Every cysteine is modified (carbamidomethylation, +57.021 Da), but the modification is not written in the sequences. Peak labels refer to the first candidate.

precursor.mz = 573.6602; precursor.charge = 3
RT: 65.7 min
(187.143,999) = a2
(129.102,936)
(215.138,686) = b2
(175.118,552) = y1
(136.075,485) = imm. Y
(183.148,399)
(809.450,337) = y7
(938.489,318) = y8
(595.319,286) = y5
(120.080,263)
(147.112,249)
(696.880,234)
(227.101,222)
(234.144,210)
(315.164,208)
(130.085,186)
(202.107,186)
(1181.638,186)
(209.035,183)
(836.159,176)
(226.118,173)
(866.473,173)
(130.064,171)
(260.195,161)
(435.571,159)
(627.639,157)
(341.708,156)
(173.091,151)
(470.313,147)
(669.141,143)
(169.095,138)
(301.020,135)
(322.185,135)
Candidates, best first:
#1 TLIPLDKETIYASVR, probability 0.90
Modified residues: none
Calculated mass: 1717.9614 Da
Precursor error: -1.5 ppm
Bonds covered: 5 of 14
Protein: 2-oxoisovalerate dehydrogenase, beta subunit (bkdAB, A0A0K2G6B2)
Order not fixed by the main ion series: T1-L2, I3-K7, T9-I10, Y11-V14

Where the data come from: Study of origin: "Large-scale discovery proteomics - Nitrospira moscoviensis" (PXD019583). The origin of the sample is Nitrospira moscoviensis. The sample: run type: fraction series; strain: M-1; genome: NZ_CP011801.1; material: cells; medium: NOB mineral salts medium with nitrite; setting: membrane bioreactor, steady state; extract: soluble protein fraction, high pH reversed-phase fractionated; fraction: high pH fraction 8. The digesting enzyme was trypsin. Instrument of acquisition: Q Exactive.